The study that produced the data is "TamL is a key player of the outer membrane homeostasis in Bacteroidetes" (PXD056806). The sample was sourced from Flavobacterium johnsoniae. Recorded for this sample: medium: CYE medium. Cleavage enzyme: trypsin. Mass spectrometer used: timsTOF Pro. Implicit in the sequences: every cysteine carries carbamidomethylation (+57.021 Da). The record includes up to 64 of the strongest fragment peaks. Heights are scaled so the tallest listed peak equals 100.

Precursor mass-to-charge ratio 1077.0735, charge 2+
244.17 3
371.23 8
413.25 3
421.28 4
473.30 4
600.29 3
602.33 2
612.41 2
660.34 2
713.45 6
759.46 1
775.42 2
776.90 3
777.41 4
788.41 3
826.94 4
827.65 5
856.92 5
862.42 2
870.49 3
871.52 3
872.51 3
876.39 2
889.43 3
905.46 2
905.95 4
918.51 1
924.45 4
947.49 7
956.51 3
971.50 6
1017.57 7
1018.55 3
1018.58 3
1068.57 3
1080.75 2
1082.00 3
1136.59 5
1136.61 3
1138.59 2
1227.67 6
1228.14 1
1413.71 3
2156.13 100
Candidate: VISALKEEFGYTNVMQVPK
How sure: highly likely
Modifications: none
Precursor mass error: +4.0 ppm
Bonds covered: 7 of 18
From protein: Large ribosomal subunit protein uL5 (rplE, A5FMY8)
Taxon: Flavobacterium johnsoniae
Fragment assignments:
244.17 → y2
602.33 → y5
1136.59 → y10
371.23 → b4
612.41 → b6
870.49 → b8
1017.57 → b9
905.95 → b16++
1068.57 → p-NH3++